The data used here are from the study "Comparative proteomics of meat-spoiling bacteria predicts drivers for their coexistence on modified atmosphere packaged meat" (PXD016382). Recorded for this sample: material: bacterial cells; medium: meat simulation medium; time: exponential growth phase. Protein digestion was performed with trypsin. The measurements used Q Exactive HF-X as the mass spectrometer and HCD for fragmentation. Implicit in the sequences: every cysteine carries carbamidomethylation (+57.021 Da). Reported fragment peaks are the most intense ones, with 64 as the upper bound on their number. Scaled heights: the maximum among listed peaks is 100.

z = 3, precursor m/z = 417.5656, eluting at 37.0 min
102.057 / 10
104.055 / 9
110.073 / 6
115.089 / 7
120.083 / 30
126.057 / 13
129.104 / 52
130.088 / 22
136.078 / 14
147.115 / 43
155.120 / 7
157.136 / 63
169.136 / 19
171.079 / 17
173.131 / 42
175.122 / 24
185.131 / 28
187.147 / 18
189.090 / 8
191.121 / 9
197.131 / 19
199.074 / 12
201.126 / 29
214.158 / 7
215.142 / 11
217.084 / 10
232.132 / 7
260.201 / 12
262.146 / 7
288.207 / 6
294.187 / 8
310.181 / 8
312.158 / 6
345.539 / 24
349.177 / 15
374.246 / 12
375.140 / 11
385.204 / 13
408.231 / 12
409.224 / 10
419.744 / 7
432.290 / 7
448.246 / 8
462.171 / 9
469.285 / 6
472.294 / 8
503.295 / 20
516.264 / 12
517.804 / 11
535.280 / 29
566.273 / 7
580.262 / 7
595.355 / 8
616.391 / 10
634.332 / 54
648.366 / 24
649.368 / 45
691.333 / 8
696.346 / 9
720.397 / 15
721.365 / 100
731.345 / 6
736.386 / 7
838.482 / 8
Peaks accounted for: [(147.115, "y1+ +K"), (260.201, "y2+ +L"), (432.290, "y4+ +AT"), (595.355, "y5+ +Y"), (838.482, "y7+ +DK"), (419.744, "y7++"), (469.285, "y8++ +V"), (517.804, "y9++ +P"), (345.539, "y9+++"), (217.084, "b2+ +ES"), (129.104, "y1-H2O+"), (130.088, "y1-NH3+"), (199.074, "b2-H2O+"), (102.057, "a1+"), (189.090, "a2+"), (136.078, "Imm-Y")]
Call: ESPVDKYATLK, secure
Elemental formula: C56H91N13O19
Error: +15.6 ppm
Explained intensity: 23%
Cleavages seen: 7 of 10
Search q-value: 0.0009
Observed mass: 1249.675 Da